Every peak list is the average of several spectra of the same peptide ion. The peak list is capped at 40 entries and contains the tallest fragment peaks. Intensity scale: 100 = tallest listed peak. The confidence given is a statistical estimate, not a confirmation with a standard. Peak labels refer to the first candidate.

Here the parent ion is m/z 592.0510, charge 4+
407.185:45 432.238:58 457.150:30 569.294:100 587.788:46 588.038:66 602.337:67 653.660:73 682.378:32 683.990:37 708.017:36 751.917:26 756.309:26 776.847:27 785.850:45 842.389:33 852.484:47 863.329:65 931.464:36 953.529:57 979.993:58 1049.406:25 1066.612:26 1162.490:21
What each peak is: y4 432.24 | y5 569.29 | y6 682.38 | y8 852.48 | y9 953.53 | y10 1066.61 | y11^2+ 602.34 | y13^2+ 751.92 | y16^2+ 931.46 | y17^2+ 979.99 | y17^3+ 653.66 | y18^3+ 708.02 | b3 407.19 | b7 863.33 | b8 1049.41 | b9 1162.49 | b13^2+ 785.85 | b14^2+ 842.39 | b13-H2O^2+ 776.85 | p-NH3^4+ 587.79 | int(PDED) 457.15 | int(PDEDWL) 756.31 | p-NH3^4+ iso1 588.04
Sequences that fit:
1. KDYPDEDWLHLTGLIHDLGK | secure
Matched intensity: 97%
Order taken from the database: K1-D2, D5-D7, D17-K20

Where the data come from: Sample species: Zea mays. Precursors were fragmented using CID.